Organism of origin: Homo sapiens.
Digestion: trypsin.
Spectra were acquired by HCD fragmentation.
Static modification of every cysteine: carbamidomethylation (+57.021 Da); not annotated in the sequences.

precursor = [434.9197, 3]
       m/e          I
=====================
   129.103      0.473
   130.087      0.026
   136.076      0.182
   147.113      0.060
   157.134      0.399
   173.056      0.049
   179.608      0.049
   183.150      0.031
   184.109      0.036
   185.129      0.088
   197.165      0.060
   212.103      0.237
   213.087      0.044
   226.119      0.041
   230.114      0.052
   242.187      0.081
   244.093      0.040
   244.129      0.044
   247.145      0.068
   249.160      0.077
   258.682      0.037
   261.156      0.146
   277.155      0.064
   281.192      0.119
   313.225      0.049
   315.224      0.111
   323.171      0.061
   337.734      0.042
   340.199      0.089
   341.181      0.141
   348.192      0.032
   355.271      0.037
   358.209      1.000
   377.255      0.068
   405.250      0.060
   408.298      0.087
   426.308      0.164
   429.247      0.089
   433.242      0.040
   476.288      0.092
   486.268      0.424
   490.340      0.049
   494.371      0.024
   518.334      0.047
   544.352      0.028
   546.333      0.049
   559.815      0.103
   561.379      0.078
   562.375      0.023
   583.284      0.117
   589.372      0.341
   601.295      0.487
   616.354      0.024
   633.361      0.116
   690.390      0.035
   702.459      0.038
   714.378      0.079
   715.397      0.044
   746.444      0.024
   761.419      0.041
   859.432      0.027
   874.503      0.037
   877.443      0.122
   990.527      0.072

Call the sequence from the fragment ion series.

With m/z 434.9197 and charge 3+, the precursor has a neutral mass of 1301.737 Da.

y fragments, read from the C-terminus, starting with one water and one proton (19.018):
y1 147.113: +128.095 = K
y2 261.156: +114.043 = N
y3 358.209: +97.053 = P
y4 429.247: +71.038 = A
y5 486.268: +57.021 = G
y6 601.295: +115.027 = D
y7 714.378: +113.083 = L/I
y8 877.443: +163.065 = Y
y9 990.527: +113.084 = L/I
Delta (MH+ - last y): 312.22 = maybe R + R

Reading from the N-terminal end, the b series starts at a proton (1.007):
b2 185.129: +184.122 = a gap (could be A + L/I, in either order)
b3 313.225: +128.096 = K
b4 426.308: +113.083 = L/I
b5 589.372: +163.064 = Y
b6 702.459: +113.087 = L/I
b8 874.503: +172.044 = a gap (could be D + G, in either order)

These steps get as far as <184.122>KLYLDGAPNK, leaving the gaps open. L is written for L/I.

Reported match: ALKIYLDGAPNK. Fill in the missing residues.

AL accounts for the 184.122 gap (calc. 184.121).
Whole peptide: calculated 1301.734 Da, measured 1301.737.

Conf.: 99%
Peak annotations: {"129.10": "y(1)-H2O", "130.09": "y(1)-NH3", "136.08": "imm. Y", "147.11": "y(1)", "157.13": "a(2)", "173.06": "internal DG", "179.61": "y(3)(2+)", "184.11": "internal PN-CO", "185.13": "b(2)", "212.10": "internal PN", "226.12": "internal GAP", "242.19": "internal LK", "244.09": "internal DGA", "244.13": "y(2)-NH3", "249.16": "internal IY-CO", "261.16": "y(2)", "277.16": "internal IY", "313.23": "b(3)", "340.20": "y(3)-H2O", "341.18": "y(3)-NH3", "355.27": "internal LKI", "358.21": "y(3)", "405.25": "internal KIY", "408.30": "b(4)-H2O", "426.31": "b(4)", "429.25": "y(4)", "486.27": "y(5)", "518.33": "internal LKIY", "559.82": "y(10)(2+)", "561.38": "a(5)", "583.28": "y(6)-H2O", "589.37": "b(5)", "601.30": "y(6)", "616.35": "y(11)(2+)", "702.46": "b(6)", "714.38": "y(7)", "859.43": "y(8)-H2O", "874.50": "b(8)", "877.44": "y(8)", "990.53": "y(9)"}